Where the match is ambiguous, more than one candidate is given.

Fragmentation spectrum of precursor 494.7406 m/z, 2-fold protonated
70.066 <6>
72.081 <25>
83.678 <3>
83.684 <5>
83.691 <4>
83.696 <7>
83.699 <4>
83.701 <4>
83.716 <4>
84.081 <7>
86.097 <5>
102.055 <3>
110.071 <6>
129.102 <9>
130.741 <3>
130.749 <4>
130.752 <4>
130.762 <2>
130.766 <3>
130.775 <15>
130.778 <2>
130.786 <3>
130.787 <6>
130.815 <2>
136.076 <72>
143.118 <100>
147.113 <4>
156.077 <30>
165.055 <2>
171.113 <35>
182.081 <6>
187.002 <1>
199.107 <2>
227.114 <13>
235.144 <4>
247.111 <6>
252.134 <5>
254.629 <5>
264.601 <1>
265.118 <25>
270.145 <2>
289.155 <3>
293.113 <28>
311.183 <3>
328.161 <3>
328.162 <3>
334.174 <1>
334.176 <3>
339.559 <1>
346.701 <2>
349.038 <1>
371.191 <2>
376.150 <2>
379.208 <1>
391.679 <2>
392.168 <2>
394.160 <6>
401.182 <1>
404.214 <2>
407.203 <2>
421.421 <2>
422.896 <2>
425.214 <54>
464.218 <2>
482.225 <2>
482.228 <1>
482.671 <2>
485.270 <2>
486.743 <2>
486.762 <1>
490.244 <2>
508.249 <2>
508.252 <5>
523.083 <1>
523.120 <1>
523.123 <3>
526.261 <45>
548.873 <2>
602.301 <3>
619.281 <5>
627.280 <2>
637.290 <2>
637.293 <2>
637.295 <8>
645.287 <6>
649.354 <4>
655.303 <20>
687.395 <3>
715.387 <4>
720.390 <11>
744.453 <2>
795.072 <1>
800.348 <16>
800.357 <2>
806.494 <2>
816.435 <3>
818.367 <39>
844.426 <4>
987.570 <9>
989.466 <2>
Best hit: AVYETPTAH
Match probability: 99%
Competing matches: none close
Theoretical neutral mass: 987.4662 Da | Error: +0.5 ppm | Matched intensity: 68% | Taxon: Homo sapiens | Neutral mass: 987.467 Da | Residues whose order the peaks leave open: A1-V2
Assigned peaks: imm P (70.066), imm V (72.081), imm E (102.055), imm H (110.071), imm Y (136.076), a2 (143.118), y1 (156.077), b2 (171.113), int TP (199.107), y2 (227.114), int PTA-H2O (252.134), y5-H2O^2 (254.629), int YE-CO (265.118), int PTA (270.145), int YE (293.113), y3 (328.161), b3 (334.176), int TPTA (371.191), int YET-H2O (376.150), int YET (394.160), y4-H2O (407.203), y4 (425.214), y5-H2O (508.252), y5 (526.261), y6-H2O (637.293), y6 (655.303), y7-H2O (800.357), y7 (818.367)

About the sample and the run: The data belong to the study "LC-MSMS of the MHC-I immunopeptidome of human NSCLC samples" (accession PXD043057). The sample was obtained from Homo sapiens. Conditions of this sample: material: lung tumor tissue; clinical group: non-small cell lung carcinoma; extract: MHC class I immunoprecipitation (W6/32), eluted peptides. Note that the peptides were measured with no protease digestion. Measured on orbitrap.